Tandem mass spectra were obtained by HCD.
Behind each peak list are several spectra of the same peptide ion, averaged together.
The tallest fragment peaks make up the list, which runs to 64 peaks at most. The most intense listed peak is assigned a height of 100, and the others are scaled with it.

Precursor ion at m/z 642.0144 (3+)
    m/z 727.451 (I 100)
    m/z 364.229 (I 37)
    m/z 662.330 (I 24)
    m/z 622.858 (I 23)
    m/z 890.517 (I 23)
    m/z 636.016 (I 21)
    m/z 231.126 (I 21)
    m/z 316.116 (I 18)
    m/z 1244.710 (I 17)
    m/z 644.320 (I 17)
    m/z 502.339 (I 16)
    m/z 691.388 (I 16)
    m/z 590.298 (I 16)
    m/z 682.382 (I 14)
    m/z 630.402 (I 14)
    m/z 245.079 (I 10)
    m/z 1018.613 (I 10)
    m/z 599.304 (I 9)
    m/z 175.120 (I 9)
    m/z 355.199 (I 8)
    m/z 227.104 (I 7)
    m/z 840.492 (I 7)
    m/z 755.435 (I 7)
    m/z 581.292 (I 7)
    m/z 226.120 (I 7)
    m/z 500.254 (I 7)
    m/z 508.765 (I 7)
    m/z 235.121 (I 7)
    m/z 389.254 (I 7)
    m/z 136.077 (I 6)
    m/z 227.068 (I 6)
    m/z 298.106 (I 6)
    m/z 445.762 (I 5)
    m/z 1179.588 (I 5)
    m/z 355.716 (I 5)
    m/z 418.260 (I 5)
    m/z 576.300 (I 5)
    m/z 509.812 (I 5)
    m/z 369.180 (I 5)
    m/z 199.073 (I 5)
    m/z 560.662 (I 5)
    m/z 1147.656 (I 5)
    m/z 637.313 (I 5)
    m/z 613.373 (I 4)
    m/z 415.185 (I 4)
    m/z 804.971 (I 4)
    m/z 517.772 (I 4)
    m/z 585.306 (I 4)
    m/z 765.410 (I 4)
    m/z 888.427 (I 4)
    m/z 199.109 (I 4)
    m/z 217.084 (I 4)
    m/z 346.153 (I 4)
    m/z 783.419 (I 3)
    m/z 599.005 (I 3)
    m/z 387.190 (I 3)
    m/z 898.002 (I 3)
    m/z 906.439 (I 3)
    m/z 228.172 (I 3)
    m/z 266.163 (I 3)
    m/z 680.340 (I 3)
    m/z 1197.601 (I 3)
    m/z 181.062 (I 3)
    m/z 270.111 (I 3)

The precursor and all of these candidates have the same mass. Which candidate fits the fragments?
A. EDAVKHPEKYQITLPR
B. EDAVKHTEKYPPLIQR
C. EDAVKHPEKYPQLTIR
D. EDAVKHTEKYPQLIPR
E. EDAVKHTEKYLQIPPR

Option C, EDAVKHPEKYPQLTIR. Counting the matched b and y ions gives 23 for A, 12 for B, 26 for C, 12 for D and 12 for E.

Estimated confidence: 99%
Annotated peaks: imm(Y) = 136.077, y1 = 175.120, PE-CO internal = 199.109, a2 = 217.084, PQ internal = 226.120, b2-H2O = 227.068, PE internal = 227.104, VK internal = 228.172, HP internal = 235.121, b2 = 245.079, KH internal = 266.163, b3-H2O = 298.106, b3 = 316.116, PEK internal = 355.199, y6-NH3++ = 355.716, y6++ = 364.229, a4 = 387.190, y3 = 389.254, b4 = 415.185, y7++ = 445.762, y4 = 502.339, b9-H2O++ = 508.765, y8++ = 509.812, b9++ = 517.772, y14+++ = 560.662, b10-H2O++ = 590.298, y15+++ = 599.005, b10++ = 599.304, y5-NH3 = 613.373, y10++ = 622.858, y5 = 630.402, p-H2O+++ = 636.016, b6-H2O = 662.330, b6 = 680.340, y11-H2O++ = 682.382, y11++ = 691.388, y6 = 727.451, y12++ = 755.435, y13++ = 804.971, y14++ = 840.492, b8-H2O = 888.427, y7 = 890.517, y15++ = 898.002, b8 = 906.439, y8 = 1018.613, y9 = 1147.656, b10-H2O = 1179.588, b10 = 1197.601, y10 = 1244.710